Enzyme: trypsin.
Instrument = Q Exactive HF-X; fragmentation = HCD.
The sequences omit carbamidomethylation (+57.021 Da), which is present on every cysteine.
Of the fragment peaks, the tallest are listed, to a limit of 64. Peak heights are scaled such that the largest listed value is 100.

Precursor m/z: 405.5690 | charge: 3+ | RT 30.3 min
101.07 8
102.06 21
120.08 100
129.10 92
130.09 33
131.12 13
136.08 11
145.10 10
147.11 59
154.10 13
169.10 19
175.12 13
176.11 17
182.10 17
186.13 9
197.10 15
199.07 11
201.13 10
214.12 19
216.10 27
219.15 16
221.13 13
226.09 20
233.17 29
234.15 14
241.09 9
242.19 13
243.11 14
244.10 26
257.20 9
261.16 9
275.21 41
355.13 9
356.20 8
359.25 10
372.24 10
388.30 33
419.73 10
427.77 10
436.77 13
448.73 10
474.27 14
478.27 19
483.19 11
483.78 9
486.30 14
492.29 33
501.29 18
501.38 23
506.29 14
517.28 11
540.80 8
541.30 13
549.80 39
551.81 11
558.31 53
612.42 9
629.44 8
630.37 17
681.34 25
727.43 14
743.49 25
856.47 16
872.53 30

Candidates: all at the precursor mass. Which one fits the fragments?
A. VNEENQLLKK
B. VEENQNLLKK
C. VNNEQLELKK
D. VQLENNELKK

VNEENQLLKK, listed as A.

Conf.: very high
Labelled peaks: 129.10: y1-H2O; 147.11: y1; 558.31: y9^2; 275.21: y2; 549.80: y9-NH3^2; 130.09: y1-NH3; 492.29: y8-H2O^2; 388.30: y3; 872.53: y7; 743.49: y6; 501.38: y4; 102.06: E immonium; 214.12: b2; 501.29: y8^2; 197.10: b2-NH3; 436.77: y7^2; 372.24: y6^2; 427.77: y7-H2O^2; 257.20: y2-H2O; 186.13: a2; 612.42: y5-NH3; 629.44: y5; 356.20: int(NQL); 101.07: Q immonium